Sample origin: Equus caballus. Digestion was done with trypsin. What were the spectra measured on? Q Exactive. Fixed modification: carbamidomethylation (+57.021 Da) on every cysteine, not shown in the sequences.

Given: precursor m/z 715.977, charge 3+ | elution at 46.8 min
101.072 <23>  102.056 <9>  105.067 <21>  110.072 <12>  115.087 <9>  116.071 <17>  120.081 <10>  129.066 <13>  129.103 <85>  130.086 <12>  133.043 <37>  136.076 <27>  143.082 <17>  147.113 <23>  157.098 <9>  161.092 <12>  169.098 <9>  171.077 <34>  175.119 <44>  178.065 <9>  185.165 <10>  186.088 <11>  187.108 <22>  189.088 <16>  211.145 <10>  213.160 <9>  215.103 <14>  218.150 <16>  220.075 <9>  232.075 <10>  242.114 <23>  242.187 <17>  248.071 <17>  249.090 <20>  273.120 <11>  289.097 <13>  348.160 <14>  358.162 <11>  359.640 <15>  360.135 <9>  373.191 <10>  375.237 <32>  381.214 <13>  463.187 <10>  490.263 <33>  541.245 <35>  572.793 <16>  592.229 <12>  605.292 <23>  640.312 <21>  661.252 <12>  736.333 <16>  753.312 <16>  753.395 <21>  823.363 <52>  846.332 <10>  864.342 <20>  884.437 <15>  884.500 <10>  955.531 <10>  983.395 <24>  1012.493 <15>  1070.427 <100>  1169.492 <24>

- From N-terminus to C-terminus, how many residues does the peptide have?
  Residues: 19.

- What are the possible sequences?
  M(+15.99)TVDESGQLVSCSMDDTVR
Confidence: 99%

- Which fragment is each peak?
  101.072	Imm-Q
102.056	Imm-E
133.043	Imm-C(cam)
175.119	y1
249.090	b2
273.120	SGQ internal
348.160	b3
375.237	y3
463.187	b4
490.263	y4
592.229	b5
605.292	y5
661.252	b6-H2O
736.333	y6
823.363	y7
846.332	b8-H2O
864.342	b8
983.395	y8
1012.493	b10-CH4SO
1070.427	y9
1169.492	y10

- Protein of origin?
  WD repeat-containing protein 1 (WDR1, F6Z8W0), residues 371 to 389.

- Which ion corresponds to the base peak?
  The ion observed at m/z 1070.427 is y9. It represents the last 9 residues (SCSMDDTVR), charge 1+.

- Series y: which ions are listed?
  y1, y3, y4, y5, y6, y7, y8, y9 and y10.

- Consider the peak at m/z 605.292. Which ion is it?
  The m/z 605.292 peak is y5, meaning the last 5 residues (DDTVR), charge 1+.